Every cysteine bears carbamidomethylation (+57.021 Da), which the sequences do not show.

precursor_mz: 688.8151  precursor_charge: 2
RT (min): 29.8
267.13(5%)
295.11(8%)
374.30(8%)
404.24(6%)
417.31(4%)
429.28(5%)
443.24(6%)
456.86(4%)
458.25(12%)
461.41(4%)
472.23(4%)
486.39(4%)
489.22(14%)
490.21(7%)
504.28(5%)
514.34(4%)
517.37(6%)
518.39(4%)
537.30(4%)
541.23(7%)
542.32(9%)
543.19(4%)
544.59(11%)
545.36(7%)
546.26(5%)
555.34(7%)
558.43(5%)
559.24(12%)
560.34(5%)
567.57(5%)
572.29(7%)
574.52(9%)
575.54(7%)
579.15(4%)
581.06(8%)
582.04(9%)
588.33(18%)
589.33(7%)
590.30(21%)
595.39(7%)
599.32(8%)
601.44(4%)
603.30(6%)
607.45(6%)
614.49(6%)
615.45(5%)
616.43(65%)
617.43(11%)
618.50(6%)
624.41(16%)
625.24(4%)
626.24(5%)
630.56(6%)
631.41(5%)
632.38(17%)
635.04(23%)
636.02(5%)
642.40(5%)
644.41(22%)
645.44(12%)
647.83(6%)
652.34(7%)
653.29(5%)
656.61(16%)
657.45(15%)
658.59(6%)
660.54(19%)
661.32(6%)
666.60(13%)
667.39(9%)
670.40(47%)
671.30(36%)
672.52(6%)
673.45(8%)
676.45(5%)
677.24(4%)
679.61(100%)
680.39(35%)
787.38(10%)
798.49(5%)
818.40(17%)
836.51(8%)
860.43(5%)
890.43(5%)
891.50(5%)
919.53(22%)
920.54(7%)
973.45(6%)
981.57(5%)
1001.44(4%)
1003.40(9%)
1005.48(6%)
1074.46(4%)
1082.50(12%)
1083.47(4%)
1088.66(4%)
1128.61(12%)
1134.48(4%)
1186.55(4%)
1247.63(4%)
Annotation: 374.30 [y3], 489.22 [y4], 590.30 [y5], 818.40 [y7], 919.53 [y8], 1082.50 [y9], 295.11 [b2], 458.25 [b3], 559.24 [b4], 787.38 [b6], 1003.40 [b8], 1074.46 [b9], 472.23 [y4-17], 572.29 [y5-18], 541.23 [b4-18], 267.13 [a2], 860.43 [a7], 679.61 [precursor-18^2], 560.34 [b4 iso1], 920.54 [y8 iso1], 1083.47 [y9 iso1]
ID: M[+15.9949]FYTEVTDAQR (firm, 99%)
Elemental formula: C59H89N15O21S | Share of listed intensity explained: 28% | Bond coverage: 7 of 10 | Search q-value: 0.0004 | Measured neutral mass: 1375.616 Da | Peptide ends: one end was not made by the enzyme | Residues the ladder does not order: M1-F2, E5-V6, Q10-R11

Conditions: Recorded for this sample: run type: standard; material: synthetic tryptic peptide pool. The spectra come from Orbitrap Fusion ETD, and fragmentation was by CID. Low-resolution MS/MS; allow 0.5 m/z on fragment masses. These are synthetic peptides, not a digest.